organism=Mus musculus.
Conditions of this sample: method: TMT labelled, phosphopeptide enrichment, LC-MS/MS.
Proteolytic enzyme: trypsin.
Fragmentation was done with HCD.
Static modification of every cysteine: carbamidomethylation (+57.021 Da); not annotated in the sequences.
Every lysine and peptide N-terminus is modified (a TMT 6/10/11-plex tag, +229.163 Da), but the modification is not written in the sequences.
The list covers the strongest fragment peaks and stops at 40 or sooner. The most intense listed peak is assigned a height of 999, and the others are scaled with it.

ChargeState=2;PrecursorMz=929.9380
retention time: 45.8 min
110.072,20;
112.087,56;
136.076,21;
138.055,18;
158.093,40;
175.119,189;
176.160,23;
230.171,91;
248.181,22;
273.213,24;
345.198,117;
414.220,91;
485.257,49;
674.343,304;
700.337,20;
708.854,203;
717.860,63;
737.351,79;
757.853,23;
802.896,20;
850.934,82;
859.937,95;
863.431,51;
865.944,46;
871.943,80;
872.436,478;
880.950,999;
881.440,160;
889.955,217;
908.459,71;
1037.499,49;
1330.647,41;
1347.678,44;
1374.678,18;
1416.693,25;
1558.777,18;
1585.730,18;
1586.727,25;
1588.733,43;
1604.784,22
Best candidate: DS(ph)PGRESQYQNLR
Match probability: 99%
Other possibilities: none found
Modified residues: phosphorylation on S2
Molecular formula: C71[13C]4H121N23[15N]O29P
Monoisotopic mass: 1857.8573 Da
Matched intensity: 60%
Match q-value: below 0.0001
Protein match: IQ motif and SEC7 domain-containing protein 2 (Iqsec2, Q5DU25)
Species: Mus musculus
Neutral mass: 1857.861 Da
Residues the ladder does not order: P3-R5, S7-L12
Interpreted peaks:
110.072,20 "none";
112.087,56 "Imm-R-NH3";
136.076,21 "Imm-Y";
138.055,18 "none";
158.093,40 "y1-NH3";
175.119,189 "y1";
176.160,23 "none";
230.171,91 "intact tag";
248.181,22 "none";
273.213,24 "none";
345.198,117 "b1";
414.220,91 "b2-H3PO4";
485.257,49 "none";
674.343,304 "y11^2";
700.337,20 "none";
708.854,203 "y12-H3PO4^2";
717.860,63 "none";
737.351,79 "b11-H3PO4^2";
757.853,23 "none";
802.896,20 "none";
850.934,82 "none";
859.937,95 "none";
863.431,51 "none";
865.944,46 "none";
871.943,80 "none";
872.436,478 "none";
880.950,999 "p-H3PO4^2";
881.440,160 "none";
889.955,217 "none";
908.459,71 "y7";
1037.499,49 "y8";
1330.647,41 "y11-NH3";
1347.678,44 "y11";
1374.678,18 "none";
1416.693,25 "y12-H3PO4";
1558.777,18 "none";
1585.730,18 "none";
1586.727,25 "none";
1588.733,43 "none";
1604.784,22 "none"